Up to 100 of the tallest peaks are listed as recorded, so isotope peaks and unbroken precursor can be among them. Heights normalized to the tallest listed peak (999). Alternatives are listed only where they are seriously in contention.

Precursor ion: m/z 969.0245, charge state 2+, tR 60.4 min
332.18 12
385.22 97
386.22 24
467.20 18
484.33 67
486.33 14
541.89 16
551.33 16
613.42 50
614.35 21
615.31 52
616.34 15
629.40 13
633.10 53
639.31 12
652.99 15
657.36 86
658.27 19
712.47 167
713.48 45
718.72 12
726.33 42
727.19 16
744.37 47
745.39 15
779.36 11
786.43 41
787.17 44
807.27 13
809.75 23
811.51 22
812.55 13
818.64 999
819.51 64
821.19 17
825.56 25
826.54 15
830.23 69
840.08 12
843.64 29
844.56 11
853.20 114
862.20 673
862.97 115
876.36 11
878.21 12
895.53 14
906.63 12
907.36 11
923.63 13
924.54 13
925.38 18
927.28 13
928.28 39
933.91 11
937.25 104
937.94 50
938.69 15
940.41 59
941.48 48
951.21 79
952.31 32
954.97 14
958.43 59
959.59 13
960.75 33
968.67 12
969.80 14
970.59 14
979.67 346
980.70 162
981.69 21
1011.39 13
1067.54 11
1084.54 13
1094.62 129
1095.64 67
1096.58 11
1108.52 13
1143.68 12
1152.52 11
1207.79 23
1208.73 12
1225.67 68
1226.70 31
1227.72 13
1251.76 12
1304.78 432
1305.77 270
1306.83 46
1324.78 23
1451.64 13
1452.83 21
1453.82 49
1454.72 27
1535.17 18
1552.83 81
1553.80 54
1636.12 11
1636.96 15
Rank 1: TLSPSM(+15.99)PIDPAVVEVPLR
Confidence: 0.99
Modifications: oxidation on M6
Formula: C86H145N21O27S
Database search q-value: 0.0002
Order taken from the database: T1-L2, P4-S5, P10-A11, P16-R18
Identified fragments: 385.22 y(3) | 386.22 y(3) isotope | 484.33 y(4) | 613.42 y(5) | 614.35 y(5) isotope | 615.31 b(6)-H2O | 616.34 b(6)-H2O isotope | 712.47 y(6) | 713.48 y(6) isotope | 726.33 y(13)++ | 811.51 y(7) | 812.55 y(7) isotope | 818.64 y(15)++ | 825.56 b(8)-H2O | 826.54 b(8)-H2O isotope | 853.20 y(16)-H2O++ | 862.20 y(16)++ | 940.41 b(9)-H2O | 958.43 b(9) | 959.59 b(9) isotope | 979.67 y(9) | 980.70 y(9) isotope | 1094.62 y(10) | 1095.64 y(10) isotope | 1207.79 y(11) | 1208.73 y(11) isotope | 1225.67 b(12) | 1226.70 b(12) isotope | 1304.78 y(12) | 1305.77 y(12) isotope | 1324.78 b(13) | 1453.82 b(14) | 1454.72 b(14) isotope | 1552.83 b(15) | 1553.80 b(15) isotope

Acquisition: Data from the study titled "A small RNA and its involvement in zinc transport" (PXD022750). The sample is from Haloferax volcanii. Conditions of this sample: strain: H66; genotype: wild type; material: cells; extract: cytosolic fraction; medium: Hv-Ca medium with uracil; time: exponential phase (OD650 0.6-0.74). Cleaved with trypsin. Instrument: LTQ Orbitrap Velos; fragmentation: CID. Fragment m/z values are accurate only to about 0.5.